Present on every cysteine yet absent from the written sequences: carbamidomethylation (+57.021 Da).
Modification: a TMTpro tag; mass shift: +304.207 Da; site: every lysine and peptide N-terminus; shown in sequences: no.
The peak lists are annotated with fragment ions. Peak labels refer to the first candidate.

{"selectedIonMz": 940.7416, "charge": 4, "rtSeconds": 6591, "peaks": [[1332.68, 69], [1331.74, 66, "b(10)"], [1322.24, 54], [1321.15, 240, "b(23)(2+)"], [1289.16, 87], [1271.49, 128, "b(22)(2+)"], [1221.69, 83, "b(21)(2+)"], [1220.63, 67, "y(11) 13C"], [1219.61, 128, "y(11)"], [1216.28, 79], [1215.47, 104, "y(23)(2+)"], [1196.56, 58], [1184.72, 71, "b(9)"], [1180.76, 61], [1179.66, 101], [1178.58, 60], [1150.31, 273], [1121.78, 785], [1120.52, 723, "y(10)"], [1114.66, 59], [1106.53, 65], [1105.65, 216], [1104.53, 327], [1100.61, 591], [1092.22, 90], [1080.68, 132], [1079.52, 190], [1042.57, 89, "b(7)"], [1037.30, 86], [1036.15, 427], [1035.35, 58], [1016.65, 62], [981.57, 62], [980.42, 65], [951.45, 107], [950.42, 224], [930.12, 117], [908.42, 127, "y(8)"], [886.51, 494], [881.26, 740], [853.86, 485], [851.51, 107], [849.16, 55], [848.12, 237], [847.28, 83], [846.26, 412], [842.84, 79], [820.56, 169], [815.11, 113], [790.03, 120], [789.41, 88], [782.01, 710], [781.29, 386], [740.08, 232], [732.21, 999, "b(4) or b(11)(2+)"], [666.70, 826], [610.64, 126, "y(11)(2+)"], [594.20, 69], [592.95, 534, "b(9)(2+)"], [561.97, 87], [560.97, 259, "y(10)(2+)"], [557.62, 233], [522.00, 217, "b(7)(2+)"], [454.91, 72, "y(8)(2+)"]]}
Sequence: ALQDPNVAAFMVEPIQGEAGVVVPDPGYLM[Oxidation]GVR (fairly high)
Chemical formula: C162[13C]7H268N40[15N]2O50S2; Theoretical neutral mass: 3758.9336 Da; Precursor mass error: +1.0 ppm; Bond coverage: 7 of 32; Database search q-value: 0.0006; Taxon: Homo sapiens; Measured neutral mass: 3758.937 Da; Residues whose order the peaks leave open: A1-V7, M11-V21, P24-D25, P26-R33

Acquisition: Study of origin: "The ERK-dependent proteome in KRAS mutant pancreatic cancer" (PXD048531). The sample was sourced from Homo sapiens. Sample details: material: cultured cells; health: pancreatic ductal adenocarcinoma (KRAS mutant); extract: total peptides (global proteome); multiplexed conditions: SCH772984 1 uM vs vehicle (DMSO), 1 h and 24 h; fraction: 8. Protein cleavage by trypsin. Recorded with CID fragmentation (instrument: Orbitrap Fusion Lumos). Expect fragment mass errors of up to 0.5 m/z.